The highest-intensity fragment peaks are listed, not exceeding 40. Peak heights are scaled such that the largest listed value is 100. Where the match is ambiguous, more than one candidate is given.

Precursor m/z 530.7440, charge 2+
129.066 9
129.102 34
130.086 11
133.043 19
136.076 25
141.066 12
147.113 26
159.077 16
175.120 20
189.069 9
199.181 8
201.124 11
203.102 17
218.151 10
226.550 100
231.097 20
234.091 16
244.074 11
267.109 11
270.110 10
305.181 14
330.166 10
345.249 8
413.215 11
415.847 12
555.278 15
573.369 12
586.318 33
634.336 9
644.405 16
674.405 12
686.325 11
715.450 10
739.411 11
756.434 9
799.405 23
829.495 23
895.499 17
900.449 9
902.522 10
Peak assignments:
m/z 147.113: y1 +K
m/z 218.151: y2 +A
m/z 305.181: y3 +S
m/z 555.278: y5 +SY
m/z 686.325: y6 +M
m/z 799.405: y7 +L
m/z 900.449: y8 +T
m/z 129.102: y1-H2O
m/z 130.086: y1-NH3
m/z 201.124: y2-NH3
m/z 244.074: b2-H2O
m/z 133.043: a1
m/z 234.091: a2
m/z 136.076: imm(Y)
Candidate: C[+57.0215]TLMSYSAK
Confidence: 99%
Molecular formula: C44H73N11O15S2 | Calculated mass: 1059.4729 Da | Error: +0.5 ppm | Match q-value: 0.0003 | Neutral mass: 1059.473 Da

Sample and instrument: In terms of species, the sample is from Fomitopsis pinicola. Proteolysis: trypsin. The instrument used was Orbitrap Exploris 480.